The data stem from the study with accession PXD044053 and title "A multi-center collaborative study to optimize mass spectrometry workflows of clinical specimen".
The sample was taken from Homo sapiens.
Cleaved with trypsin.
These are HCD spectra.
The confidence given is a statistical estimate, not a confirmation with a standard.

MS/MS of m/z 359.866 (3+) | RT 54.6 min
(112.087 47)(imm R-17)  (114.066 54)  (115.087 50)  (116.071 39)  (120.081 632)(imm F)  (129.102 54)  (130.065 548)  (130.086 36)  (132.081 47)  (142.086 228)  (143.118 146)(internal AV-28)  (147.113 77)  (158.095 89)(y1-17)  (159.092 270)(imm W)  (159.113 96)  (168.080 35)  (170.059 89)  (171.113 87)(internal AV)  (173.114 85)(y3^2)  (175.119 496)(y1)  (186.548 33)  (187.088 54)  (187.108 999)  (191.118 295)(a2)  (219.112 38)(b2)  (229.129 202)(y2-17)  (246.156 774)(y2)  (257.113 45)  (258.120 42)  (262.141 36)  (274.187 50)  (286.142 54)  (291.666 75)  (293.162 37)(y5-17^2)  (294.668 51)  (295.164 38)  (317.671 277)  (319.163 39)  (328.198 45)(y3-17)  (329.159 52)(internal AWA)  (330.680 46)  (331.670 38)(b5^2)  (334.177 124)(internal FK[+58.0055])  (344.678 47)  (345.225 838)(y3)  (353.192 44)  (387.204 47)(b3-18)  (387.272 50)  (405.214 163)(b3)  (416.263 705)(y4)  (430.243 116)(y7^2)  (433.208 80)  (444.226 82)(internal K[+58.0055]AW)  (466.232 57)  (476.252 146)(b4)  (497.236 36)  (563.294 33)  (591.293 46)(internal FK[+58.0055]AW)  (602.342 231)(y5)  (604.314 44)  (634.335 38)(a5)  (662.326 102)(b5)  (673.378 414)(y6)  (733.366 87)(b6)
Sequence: AFK[+58.0055]AWAVAR
Estimated confidence: 0.75
Precursor neutral mass: 1076.576 Da